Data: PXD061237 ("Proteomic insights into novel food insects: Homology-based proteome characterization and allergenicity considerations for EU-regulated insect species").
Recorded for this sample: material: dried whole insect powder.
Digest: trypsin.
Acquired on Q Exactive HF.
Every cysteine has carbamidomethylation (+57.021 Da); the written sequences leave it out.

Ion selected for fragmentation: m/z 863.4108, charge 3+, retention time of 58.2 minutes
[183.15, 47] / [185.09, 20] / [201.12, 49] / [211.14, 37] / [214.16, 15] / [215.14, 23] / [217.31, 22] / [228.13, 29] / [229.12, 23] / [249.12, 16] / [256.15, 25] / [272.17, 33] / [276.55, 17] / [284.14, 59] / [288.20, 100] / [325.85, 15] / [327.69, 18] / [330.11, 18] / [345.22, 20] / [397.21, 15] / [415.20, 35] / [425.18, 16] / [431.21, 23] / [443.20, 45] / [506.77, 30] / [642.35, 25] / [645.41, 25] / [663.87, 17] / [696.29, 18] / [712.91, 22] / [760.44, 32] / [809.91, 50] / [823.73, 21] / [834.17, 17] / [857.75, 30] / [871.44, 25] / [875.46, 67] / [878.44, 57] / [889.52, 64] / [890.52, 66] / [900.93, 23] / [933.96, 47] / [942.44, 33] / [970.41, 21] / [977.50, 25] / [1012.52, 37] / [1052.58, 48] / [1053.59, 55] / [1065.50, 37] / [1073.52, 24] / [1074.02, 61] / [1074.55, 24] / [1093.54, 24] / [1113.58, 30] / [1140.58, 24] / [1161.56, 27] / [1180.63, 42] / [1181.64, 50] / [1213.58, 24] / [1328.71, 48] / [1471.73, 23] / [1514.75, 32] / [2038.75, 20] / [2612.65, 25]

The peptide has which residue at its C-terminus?
The residue is arginine (R).

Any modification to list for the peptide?
Yes. What should be reported: cyclisation to pyroglutamate on the N-terminus.

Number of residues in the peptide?
A total of 22 residues.

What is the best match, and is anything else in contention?
[Gln->pyro-Glu]-QMSLFDQHFGMGLTHDDLLFPR
Probability correct: 0.99

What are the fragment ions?
y(2) 272.17 | y(5) 645.41 | y(6) 760.44 | y(7) 875.46 | y(8) 1012.52 | y(8)²⁺ 506.77 | y(9) 1113.58 | y(11)²⁺ 642.35 | y(13) 1471.73 | y(14)²⁺ 809.91 | y(15)²⁺ 878.44 | y(18)²⁺ 1073.52 | b(3) 330.11 | b(4) 443.20 | b(8) 970.41 | y(16)-NH3²⁺ 933.96 | b(4)-H2O 425.18 | a(4) 415.20 | y(18)²⁺ M+1 1074.02

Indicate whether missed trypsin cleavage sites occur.
No missed cleavages.

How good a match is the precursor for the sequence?
Calculation gives m/z 863.4069, hence an error of +4.5 ppm.

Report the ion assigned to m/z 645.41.
What appears at m/z 645.41 is y(5), namely the last 5 residues (LLFPR), charge 1+.